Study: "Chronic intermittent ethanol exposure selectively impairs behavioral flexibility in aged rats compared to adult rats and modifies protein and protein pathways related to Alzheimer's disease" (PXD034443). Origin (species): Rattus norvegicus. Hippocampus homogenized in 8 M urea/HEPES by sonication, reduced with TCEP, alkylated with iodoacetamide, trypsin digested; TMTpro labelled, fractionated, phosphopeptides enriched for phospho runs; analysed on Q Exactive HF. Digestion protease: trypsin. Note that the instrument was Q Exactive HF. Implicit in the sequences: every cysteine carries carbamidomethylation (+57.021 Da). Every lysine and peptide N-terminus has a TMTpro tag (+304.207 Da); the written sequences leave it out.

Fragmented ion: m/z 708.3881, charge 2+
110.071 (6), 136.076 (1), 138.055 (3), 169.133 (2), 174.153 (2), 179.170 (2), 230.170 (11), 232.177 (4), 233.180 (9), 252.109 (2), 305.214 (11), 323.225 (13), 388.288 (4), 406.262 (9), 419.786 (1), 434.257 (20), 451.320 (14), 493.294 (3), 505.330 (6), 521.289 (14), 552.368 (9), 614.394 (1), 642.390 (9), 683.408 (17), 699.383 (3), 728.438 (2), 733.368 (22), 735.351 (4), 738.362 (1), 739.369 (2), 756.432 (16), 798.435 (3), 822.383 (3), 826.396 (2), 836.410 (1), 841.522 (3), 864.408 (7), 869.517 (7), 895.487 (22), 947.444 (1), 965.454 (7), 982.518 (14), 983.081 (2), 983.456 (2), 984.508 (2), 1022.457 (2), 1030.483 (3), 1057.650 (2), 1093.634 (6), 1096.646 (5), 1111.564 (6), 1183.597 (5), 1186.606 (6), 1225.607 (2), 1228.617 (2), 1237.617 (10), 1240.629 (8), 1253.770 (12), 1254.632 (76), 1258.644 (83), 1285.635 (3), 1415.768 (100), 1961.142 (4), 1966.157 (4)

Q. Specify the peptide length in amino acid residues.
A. Number of residues: 7.

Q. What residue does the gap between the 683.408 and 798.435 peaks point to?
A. Gap: 115.027 | Match: aspartate (D) | Residue mass: 115.027

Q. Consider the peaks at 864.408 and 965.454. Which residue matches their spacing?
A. The distance between the peaks is 101.046, which fits the residue mass of threonine (T), 101.048.

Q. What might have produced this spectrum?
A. ESPDMTK (confident)

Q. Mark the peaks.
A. whole tag (305.214), a1 (406.262), b1 (434.257), y1 (451.320), a2 (493.294), b2 (521.289), y2 (552.368), y3 (683.408), parent-H2O^2 (699.383), b4 (733.368), y4 (798.435), a5 (836.410), b5 (864.408), y5 (895.487), b6-H2O (947.444), b6 (965.454), y6 (982.518), parent (1415.768)

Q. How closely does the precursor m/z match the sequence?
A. The expected m/z is 708.3884, making the error -0.5 ppm.

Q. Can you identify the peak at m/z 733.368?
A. m/z 733.368, ion b4, the first 4 residues (ESPD), charge 1+.